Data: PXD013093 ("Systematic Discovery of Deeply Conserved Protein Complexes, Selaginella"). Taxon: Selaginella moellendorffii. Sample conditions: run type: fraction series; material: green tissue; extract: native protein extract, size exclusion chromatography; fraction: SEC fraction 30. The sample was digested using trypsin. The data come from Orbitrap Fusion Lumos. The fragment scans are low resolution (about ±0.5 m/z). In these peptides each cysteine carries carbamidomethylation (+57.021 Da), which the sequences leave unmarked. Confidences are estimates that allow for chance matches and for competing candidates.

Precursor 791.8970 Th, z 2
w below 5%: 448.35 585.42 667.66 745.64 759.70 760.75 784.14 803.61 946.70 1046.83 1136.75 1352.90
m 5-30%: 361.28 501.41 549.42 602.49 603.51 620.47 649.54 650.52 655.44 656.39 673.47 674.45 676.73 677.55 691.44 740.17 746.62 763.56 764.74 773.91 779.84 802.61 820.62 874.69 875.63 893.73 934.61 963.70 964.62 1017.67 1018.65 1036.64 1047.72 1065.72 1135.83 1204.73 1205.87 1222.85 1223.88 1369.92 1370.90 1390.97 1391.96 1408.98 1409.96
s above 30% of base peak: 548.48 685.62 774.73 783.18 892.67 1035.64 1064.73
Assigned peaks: y4 = 548.48, y5 +T = 649.54, y6 +N = 763.56, y7 +E = 892.67, y8 +A = 963.70, y9 +T = 1064.73, y10 +A = 1135.83, y11 +S = 1222.85, y12 +F = 1369.92, y12(2+) = 685.62, b3 +NVF = 361.28, b4 +S = 448.35, b6 +AT = 620.47, b7 +A = 691.44, b8 +E = 820.62, b9 +N = 934.61, b10 +T = 1035.64, b13 +PYL = 1408.98, y6-H2O = 745.64, y6-NH3 = 746.62, y7-H2O = 874.69, y7-NH3 = 875.63, y8-NH3 = 946.70, y9-H2O = 1046.83, y9-NH3 = 1047.72, y11-H2O = 1204.73, y12-NH3 = 1352.90, y12-H2O(2+) = 676.73, b5-H2O = 501.41, b6-H2O = 602.49, b7-H2O = 673.47, b8-H2O = 802.61, b10-H2O = 1017.67, b13-H2O = 1390.97, b13-NH3 = 1391.96, precursor-H2O(2+) = 783.18, y4 iso1 = 549.42, y5 iso1 = 650.52, y6 iso1 = 764.74, y7 iso1 = 893.73, y8 iso1 = 964.62, b10 iso1 = 1036.64, y9 iso1 = 1065.72, y10 iso1 = 1136.75, y11 iso1 = 1223.88, y12 iso1 = 1370.90, b13 iso1 = 1409.96
Top hit: NVFSATAENTPYLR
Match probability: 99%
Modified residues: none; Matched intensity: 85%; Backbone bonds with an ion: 10 of 13; Measured neutral mass: 1581.779 Da